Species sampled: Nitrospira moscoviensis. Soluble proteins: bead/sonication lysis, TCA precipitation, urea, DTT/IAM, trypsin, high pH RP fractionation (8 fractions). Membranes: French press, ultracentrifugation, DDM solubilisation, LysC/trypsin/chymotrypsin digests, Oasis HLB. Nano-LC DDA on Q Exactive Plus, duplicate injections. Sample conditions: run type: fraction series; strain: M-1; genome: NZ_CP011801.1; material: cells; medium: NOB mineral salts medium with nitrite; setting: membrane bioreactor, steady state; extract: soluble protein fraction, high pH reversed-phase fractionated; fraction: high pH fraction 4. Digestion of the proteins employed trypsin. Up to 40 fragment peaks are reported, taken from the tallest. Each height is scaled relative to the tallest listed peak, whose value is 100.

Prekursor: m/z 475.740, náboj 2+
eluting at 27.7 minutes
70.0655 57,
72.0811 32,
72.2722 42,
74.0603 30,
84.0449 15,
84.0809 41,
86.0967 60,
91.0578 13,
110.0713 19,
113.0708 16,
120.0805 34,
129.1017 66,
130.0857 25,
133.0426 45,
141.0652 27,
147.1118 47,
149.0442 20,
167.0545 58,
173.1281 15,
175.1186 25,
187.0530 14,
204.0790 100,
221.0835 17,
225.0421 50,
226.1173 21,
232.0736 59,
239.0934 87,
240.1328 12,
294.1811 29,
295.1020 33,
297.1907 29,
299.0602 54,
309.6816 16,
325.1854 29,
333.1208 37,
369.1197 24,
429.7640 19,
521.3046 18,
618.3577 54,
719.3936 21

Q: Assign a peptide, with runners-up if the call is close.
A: C(cam)ATPAGVFK
Confidence: almost certain

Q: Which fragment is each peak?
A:
imm P 70.0655
imm V 72.0811
imm T 74.0603
imm K-17 84.0809
imm F 120.0805
y1-18 129.1017
y1-17 130.0857
a1 133.0426
y1 147.1118
a2 204.0790
int. PAG 226.1173
b2 232.0736
y2 294.1811
y6^2 309.6816
int. PAGV 325.1854
b3 333.1208
y5 521.3046
y6 618.3577

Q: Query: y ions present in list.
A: y1, y2, y5 and y6.

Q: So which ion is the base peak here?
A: The peak at m/z 204.0790 is a2: the first 2 residues (CA), charge 1+, minus CO.

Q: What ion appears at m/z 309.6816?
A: At m/z 309.6816: y6^2, corresponding to the last 6 residues (PAGVFK), charge 2+.